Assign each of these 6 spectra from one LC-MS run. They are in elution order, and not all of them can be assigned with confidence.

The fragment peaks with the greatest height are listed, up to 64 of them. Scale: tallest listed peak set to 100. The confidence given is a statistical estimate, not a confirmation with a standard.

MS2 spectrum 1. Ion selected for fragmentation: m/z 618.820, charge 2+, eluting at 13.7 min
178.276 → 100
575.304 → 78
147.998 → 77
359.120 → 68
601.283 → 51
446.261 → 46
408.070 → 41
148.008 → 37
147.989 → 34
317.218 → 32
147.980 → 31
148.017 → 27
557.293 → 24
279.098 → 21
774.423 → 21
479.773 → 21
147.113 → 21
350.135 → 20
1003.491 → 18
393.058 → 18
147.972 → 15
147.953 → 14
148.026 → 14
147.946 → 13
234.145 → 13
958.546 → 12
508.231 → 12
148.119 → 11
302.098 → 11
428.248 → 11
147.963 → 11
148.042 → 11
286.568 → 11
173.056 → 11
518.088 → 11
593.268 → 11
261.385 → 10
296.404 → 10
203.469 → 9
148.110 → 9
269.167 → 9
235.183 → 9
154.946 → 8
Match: YDAIARQGQSK
Probability correct: 90%
Precursor neutral mass: 1235.625 Da | Stretches of unproven order: Y1-D2, A5-Q9
Peak labels:
279.098  b2
774.423  y7
479.773  y9^2
147.113  y1
350.135  b3
1003.491  b9
234.145  y2
958.546  y9

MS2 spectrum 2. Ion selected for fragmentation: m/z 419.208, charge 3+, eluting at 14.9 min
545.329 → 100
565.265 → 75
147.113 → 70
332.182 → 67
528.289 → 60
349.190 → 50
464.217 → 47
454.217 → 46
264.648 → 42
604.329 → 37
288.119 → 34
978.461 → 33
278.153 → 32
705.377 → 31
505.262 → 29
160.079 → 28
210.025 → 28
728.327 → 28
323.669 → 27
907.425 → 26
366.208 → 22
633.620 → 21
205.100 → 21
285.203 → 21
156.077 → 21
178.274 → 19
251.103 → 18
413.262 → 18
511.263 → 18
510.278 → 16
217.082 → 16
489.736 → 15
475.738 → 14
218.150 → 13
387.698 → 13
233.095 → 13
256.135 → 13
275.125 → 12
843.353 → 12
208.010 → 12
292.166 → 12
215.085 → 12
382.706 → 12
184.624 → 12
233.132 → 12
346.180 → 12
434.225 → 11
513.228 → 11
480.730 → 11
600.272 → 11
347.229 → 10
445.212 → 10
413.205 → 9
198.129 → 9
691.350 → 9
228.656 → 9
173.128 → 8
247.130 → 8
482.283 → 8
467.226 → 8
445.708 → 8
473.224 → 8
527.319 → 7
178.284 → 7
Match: RKQDYTDAMK
Probability correct: 99%
Precursor neutral mass: 1254.602 Da | Stretches of unproven order: R1-K2
Peak labels:
565.265  y5
147.113  y1
528.289  b4
349.190  y3
464.217  y4
454.217  b7^2
264.648  b4^2
288.119  internal TDA
978.461  b8
278.153  y2
728.327  y6
907.425  b7
285.203  b2
413.262  b3
511.263  b4-17
510.278  b4-18
217.082  internal TD
489.736  b8^2
387.698  b6-18^2
256.135  b4-17^2
843.353  y7
346.180  b5^2
480.730  b8-18^2
445.212  b7-18^2
413.205  parent-18^3
198.129  b3-18^2
691.350  b5
445.708  b7-17^2

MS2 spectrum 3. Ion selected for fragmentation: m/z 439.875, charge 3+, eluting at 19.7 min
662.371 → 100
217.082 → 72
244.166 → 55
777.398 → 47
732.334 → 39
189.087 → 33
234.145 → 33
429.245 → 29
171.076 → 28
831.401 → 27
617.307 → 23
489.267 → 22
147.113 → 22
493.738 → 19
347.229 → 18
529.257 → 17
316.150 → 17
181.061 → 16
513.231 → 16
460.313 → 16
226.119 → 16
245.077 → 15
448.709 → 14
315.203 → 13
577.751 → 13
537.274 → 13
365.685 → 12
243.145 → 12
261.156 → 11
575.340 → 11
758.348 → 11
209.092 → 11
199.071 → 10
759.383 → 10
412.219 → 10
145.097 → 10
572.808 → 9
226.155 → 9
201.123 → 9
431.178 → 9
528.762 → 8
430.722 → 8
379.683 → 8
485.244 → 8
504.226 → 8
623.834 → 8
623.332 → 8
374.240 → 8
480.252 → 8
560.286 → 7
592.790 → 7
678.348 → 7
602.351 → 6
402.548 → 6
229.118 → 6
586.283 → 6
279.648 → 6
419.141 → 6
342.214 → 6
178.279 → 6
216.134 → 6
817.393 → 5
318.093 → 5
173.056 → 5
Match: DENKVDGMNAPK
Probability correct: 99%
Precursor neutral mass: 1316.603 Da | Stretches of unproven order: D1-E2
Peak labels:
217.082  a2
244.166  y2
732.334  y7
429.245  y4
831.401  y8
617.307  y6
147.113  y1
245.077  b2
315.203  y3
537.274  y10^2
412.219  y4-17
226.155  y2-18
528.762  y10-17^2
480.252  y9^2
560.286  y5
592.790  y11-18^2
586.283  b5
342.214  internal NKV
Probable co-eluting peptide: TDSDIISK, charge 2, m/z 439.73; its peaks: y2 234.145, y3 347.229, b4 419.141, y4 460.313, y5 575.340, y6 662.371, y7 777.398

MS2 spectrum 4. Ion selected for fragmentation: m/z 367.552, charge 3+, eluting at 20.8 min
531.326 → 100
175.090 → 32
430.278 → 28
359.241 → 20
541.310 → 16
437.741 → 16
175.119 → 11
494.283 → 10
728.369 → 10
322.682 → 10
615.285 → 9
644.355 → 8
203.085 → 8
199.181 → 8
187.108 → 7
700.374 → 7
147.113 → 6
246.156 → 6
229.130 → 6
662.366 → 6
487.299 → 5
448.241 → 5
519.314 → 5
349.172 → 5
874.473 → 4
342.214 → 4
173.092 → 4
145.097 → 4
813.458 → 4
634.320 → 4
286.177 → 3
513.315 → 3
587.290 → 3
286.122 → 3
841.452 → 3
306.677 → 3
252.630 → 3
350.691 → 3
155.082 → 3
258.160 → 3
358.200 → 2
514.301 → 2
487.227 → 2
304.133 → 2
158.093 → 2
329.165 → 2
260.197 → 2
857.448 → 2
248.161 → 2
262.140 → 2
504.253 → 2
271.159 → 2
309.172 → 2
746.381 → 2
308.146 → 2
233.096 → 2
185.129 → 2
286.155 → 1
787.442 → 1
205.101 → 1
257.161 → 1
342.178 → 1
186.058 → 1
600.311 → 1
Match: LLSERNQLK
Probability correct: 90%
Precursor neutral mass: 1099.634 Da | Stretches of unproven order: E4-Q7
Peak labels:
437.741  y7^2
494.283  y8^2
199.181  a2
147.113  y1
874.473  y7
813.458  a7
841.452  b7
260.197  y2
857.448  y7-17
787.442  y6
Probable co-eluting peptide: AMTALAR, charge 2, m/z 367.20; its peaks: y1 175.119, b2 203.085, y2 246.156, b3 304.133, y3 359.241, y4 430.278, y5 531.326, y6 662.366

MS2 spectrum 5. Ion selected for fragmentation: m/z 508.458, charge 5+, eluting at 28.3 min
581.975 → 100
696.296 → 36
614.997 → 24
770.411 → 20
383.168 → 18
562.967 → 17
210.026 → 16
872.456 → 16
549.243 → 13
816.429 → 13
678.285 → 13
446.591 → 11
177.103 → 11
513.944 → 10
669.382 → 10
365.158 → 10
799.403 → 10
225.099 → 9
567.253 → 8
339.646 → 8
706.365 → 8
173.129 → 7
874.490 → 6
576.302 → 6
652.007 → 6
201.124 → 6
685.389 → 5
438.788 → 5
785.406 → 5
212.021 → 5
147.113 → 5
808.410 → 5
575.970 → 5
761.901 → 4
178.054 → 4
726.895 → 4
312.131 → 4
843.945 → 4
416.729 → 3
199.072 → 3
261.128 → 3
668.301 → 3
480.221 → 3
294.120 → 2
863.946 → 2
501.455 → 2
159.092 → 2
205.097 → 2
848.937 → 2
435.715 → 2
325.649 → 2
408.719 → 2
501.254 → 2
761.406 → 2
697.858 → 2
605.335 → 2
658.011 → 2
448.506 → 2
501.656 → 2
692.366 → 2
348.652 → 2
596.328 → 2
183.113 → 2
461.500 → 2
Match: SHSAPSEVGFSDARHVTVRNAWK
Probability correct: 99%
Precursor neutral mass: 2537.254 Da | Stretches of unproven order: S1-H2, A13-V16, T17-W22
Peak labels:
581.975  y15^3
696.296  b7
614.997  y16^3
770.411  y13^2
383.168  b4
562.967  y14^3
872.456  y15^2
549.243  b6-18
678.285  b7-18
446.591  y11^3
177.103  internal GF-28
513.944  y13^3
669.382  y11^2
365.158  b4-18
225.099  b2
567.253  b6
339.646  b7-18^2
173.129  internal VT-28
874.490  y7
201.124  internal VT
147.113  y1
761.901  y13-17^2
726.895  y12^2
312.131  b3
843.945  y14^2
668.301  a7
480.221  b5
294.120  b3-18
863.946  y15-17^2
159.092  imm. W
205.097  internal GF
761.406  y13-18^2
658.011  y17^3
348.652  b7^2
183.113  internal VT-18

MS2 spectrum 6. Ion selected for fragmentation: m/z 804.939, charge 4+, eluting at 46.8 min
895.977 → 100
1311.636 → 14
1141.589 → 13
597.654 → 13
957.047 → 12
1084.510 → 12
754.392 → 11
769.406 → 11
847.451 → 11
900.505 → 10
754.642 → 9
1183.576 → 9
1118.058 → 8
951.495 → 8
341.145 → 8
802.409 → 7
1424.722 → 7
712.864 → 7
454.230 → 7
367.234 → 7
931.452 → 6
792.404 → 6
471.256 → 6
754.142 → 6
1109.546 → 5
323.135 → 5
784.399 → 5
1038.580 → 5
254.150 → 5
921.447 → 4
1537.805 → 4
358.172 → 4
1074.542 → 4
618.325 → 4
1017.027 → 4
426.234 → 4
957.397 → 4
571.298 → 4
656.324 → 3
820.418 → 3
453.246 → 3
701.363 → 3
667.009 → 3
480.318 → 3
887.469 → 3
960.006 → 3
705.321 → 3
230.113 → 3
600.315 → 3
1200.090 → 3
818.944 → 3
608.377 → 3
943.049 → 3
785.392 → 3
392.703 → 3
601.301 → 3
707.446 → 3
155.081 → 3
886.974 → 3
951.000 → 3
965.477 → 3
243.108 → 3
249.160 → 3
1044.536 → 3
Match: YIQQTKPLTLERTINLYPLTNYTFGTK
Probability correct: 60%
Precursor neutral mass: 3215.727 Da
Peak labels:
1141.589  y10
957.047  b16^2
900.505  b15^2
931.452  y8
1038.580  b17^2
571.298  y10^2
249.160  a2
1044.536  y9

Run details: The study's record names Homo sapiens and Mus musculus. Experimental condition: genotype: JMJD5 catalytically dead mutant. Cleavage enzyme: trypsin. The measurements used Orbitrap Fusion Lumos as the mass spectrometer and HCD for fragmentation.